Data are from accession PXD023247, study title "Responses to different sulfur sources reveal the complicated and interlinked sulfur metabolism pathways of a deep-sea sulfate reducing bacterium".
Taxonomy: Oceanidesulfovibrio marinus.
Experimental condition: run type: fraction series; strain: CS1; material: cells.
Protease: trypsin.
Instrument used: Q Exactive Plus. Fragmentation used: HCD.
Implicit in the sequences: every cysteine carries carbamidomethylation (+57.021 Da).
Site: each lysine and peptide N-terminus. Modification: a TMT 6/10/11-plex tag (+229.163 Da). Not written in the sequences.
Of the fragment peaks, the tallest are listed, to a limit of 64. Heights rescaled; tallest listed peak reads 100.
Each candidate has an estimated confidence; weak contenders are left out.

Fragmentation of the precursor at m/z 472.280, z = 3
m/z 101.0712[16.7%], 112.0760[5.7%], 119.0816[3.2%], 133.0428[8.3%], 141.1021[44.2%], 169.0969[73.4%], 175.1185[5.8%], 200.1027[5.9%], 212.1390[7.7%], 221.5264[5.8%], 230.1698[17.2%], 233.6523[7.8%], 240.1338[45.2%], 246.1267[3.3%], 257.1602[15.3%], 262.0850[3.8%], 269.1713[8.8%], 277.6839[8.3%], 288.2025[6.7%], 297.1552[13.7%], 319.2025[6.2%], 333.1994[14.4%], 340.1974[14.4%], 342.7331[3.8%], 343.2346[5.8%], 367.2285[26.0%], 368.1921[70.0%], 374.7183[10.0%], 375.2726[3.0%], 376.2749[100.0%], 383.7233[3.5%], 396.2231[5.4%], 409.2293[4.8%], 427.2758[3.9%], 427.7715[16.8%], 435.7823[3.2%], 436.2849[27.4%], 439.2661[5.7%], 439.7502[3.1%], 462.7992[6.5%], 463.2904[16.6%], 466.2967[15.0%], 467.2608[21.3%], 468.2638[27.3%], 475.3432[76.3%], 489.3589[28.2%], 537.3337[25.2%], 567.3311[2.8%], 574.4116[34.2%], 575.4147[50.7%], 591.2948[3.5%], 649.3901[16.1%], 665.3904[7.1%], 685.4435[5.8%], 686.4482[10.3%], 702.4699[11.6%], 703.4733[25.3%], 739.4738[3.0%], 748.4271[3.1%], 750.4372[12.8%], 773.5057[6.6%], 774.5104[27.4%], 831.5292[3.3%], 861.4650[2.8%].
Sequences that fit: {"HVAQTCIK": "very strong, 99%"}
Calculated mass: 1413.8168 Da
Fragment assignments:
- 376.2749: y1 +K
- 489.3589: y2 +I
- 649.3901: y3 +C
- 750.4372: y4 +T
- 439.7502: y5++ +Q
- 367.2285: b1 +H
- 466.2967: b2 +V
- 233.6523: b2++
- 537.3337: b3 +A
- 269.1713: b3++
- 665.3904: b4 +Q
- 333.1994: b4++
- 383.7233: b5++ +T
- 861.4650: y5-NH3
- 748.4271: b5-H2O
- 374.7183: b5-H2O++
- 101.0712: Imm-Q
- 133.0428: Imm-C(cam)
- 230.1698: cleaved tag